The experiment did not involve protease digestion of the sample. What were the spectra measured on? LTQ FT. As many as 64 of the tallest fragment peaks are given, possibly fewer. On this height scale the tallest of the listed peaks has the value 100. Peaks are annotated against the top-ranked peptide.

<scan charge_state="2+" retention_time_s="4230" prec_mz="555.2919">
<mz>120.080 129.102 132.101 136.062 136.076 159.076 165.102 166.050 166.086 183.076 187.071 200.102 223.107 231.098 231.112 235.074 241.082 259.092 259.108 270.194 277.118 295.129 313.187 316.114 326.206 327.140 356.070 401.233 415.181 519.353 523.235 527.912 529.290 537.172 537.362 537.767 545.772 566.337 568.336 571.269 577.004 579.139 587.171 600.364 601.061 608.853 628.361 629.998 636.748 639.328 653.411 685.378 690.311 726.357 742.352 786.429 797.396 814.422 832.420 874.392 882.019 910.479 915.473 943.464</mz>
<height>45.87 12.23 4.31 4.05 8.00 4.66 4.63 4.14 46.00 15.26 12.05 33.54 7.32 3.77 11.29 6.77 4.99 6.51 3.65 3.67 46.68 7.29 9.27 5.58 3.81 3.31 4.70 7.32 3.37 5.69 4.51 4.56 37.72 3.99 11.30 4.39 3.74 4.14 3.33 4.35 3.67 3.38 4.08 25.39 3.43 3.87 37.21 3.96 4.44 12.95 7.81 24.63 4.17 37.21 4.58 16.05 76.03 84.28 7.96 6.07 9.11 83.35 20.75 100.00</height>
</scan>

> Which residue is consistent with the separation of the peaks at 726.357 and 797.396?
The match is alanine (A): gap 71.039, residue mass 71.037.

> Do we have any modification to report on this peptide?
No reportable modification.

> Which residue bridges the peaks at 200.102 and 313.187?
The two peaks differ by 113.085; this matches leucine or isoleucine (L/I), residue mass 113.084.

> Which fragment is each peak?
132.101 -> y1, 639.328 -> y5, 726.357 -> y6, 797.396 -> y7, 910.479 -> y8, 200.102 -> b2, 313.187 -> b3, 183.076 -> b2-NH3, 136.076 -> Y immonium

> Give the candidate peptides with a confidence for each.
AQIASGMRYL (prob. 0.99)

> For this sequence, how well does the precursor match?
Since the calculated m/z is 555.2922, the error works out to -0.6 ppm.